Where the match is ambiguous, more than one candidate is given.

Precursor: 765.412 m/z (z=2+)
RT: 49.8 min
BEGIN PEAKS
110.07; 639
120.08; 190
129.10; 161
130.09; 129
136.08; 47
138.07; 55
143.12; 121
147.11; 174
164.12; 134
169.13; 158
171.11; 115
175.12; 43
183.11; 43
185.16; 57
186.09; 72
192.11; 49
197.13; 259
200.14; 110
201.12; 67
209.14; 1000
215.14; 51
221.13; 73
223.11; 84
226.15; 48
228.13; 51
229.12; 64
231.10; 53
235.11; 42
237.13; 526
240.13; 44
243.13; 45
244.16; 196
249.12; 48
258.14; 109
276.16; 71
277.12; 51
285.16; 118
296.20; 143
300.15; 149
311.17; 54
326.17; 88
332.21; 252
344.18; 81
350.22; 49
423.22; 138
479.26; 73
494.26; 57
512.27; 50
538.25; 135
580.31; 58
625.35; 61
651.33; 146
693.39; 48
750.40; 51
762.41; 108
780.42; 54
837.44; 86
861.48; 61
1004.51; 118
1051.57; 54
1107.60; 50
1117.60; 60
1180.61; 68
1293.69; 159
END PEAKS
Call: HVLETLSVLDFEK
Est. probability: 99%
Could also be: n/a
Modified residues: none | Elemental formula: C70H112N16O22 | Theoretical neutral mass: 1528.8137 Da | Residues whose order the peaks leave open: H1-V2
Annotated peaks:
- imm H, 110.07
- imm F, 120.08
- y1-H2O, 129.10
- y1-NH3, 130.09
- y1, 147.11
- LS-H2O internal, 183.11
- TL-H2O internal, 197.13
- LS internal, 201.12
- a2, 209.14
- TL internal, 215.14
- LD internal, 229.12
- ET internal, 231.10
- b2, 237.13
- LE internal, 243.13
- FE-CO internal, 249.12
- y2-H2O, 258.14
- y2, 276.16
- FE internal, 277.12
- LET-H2O internal, 326.17
- b3-H2O, 332.21
- LET internal, 344.18
- b3, 350.22
- y3, 423.22
- b4, 479.26
- y4, 538.25
- b5, 580.31
- y5, 651.33
- b6, 693.39
- y6, 750.40
- b7-H2O, 762.41
- b7, 780.42
- y7, 837.44
- b8-H2O, 861.48
- y9, 1051.57
- b10, 1107.60
- y10, 1180.61
- y11, 1293.69

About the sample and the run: The sample: run type: standard. For these spectra the fragmentation method was HCD. Source: synthetic peptides.